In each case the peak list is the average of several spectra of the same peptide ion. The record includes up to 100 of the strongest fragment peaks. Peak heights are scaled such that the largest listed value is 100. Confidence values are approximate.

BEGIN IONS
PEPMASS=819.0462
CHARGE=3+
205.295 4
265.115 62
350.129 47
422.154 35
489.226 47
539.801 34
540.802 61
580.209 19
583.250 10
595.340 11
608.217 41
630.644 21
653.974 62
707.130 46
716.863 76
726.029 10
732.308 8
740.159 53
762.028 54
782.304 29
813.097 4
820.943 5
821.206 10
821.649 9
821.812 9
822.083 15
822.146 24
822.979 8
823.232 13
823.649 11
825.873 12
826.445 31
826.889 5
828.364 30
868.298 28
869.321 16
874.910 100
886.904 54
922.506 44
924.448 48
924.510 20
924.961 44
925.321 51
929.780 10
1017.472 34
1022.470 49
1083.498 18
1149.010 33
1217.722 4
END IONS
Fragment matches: {"a2": 265.12, "b3": 422.15, "y11++": 539.80, "b5": 608.22, "y14++": 716.86, "y17++": 874.91, "y10": 922.51, "y18++": 924.45, "y18++ isotope": 924.96, "y20++": 1017.47}
Leading candidate: YEEGEVC(+57.02)GVC(+57.02)GHRPPAASPVGAR (confidence 90%)
Monoisotopic mass: 2454.1169 Da | Cleavages seen: 6 of 22

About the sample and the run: The specimen is from Zea mays. The fragments were produced by CID.